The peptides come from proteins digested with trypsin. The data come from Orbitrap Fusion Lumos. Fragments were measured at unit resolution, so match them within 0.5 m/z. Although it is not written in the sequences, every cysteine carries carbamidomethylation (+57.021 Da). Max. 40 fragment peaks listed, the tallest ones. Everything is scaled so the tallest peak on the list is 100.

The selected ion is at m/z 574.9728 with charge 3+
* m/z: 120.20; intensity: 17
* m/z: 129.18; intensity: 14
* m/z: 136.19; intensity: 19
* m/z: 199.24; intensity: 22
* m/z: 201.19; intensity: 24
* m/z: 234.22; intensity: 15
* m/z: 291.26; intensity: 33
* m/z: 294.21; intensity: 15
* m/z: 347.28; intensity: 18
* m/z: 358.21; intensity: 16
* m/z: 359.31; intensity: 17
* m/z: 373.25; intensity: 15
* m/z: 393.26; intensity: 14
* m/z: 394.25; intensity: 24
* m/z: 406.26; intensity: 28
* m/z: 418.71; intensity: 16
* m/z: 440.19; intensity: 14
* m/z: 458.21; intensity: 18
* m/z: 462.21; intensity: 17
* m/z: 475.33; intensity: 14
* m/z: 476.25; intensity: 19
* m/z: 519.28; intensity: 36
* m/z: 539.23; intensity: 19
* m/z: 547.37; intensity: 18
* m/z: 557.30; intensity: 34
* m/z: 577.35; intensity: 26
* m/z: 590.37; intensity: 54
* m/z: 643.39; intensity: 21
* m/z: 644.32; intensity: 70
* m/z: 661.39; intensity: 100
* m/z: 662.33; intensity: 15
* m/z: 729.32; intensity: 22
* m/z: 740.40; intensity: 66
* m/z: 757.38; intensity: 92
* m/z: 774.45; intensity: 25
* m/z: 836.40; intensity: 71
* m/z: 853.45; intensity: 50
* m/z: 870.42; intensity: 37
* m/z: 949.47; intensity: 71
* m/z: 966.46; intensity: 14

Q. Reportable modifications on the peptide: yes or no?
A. The answer is no.

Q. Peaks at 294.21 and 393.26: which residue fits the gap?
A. The match is valine (V): gap 99.05, residue mass 99.07.

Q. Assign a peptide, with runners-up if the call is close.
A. GVHVQEADLLAALDSGK, probability 99%

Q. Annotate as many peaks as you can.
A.
a2 or y1-18 129.18
y3 291.26
b3 294.21
b4 393.26
y4 406.26
b8^2 418.71
b9^2 475.33
y5 519.28
y6 590.37
y7-18 643.39
y7-17 644.32
y7 661.39
y7 iso1 662.33
y8 774.45
b8 836.40
b9 949.47